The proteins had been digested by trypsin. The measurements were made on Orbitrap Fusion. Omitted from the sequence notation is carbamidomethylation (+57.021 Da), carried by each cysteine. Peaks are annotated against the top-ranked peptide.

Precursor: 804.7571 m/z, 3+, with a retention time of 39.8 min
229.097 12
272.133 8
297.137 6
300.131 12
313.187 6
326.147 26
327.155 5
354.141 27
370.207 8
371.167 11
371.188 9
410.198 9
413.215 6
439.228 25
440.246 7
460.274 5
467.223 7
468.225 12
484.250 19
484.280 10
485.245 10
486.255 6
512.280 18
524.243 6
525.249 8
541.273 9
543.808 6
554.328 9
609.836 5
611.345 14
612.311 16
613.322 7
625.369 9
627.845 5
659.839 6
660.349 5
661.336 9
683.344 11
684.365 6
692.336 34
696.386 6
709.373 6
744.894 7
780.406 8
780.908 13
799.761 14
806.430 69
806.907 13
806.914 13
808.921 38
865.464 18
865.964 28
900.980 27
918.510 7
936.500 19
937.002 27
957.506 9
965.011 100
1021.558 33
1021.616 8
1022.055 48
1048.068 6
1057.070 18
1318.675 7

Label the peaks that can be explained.
y6 692.336 | y8 918.510 | y14 1318.675 | y14++ 659.839 | y15++ 709.373 | y16++ 744.894 | y17++ 780.406 | y18++ 808.921 | y19++ 865.464 | y20++ 900.980 | y21++ 936.500 | y22++ 965.011 | y23++ 1021.558 | y24++ 1057.070 | b4 300.131 | b5 371.167 | b6 484.250 | b7 541.273 | b8 612.311 | b9 683.344 | y24-H2O++ 1048.068 | b5-NH3 354.141 | b6-NH3 467.223 | b7-NH3 524.243 | a4 272.133 | internal AALG 313.187 | internal NAAL 370.207 | y17++ 13C 780.908 | y19++ 13C 865.964 | y21++ 13C 937.002 | y23++ 13C 1022.055

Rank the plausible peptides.
GGNAALGAAIGAAVGGGTGALIGNKMDK
P(correct): 99%
Next best: none in contention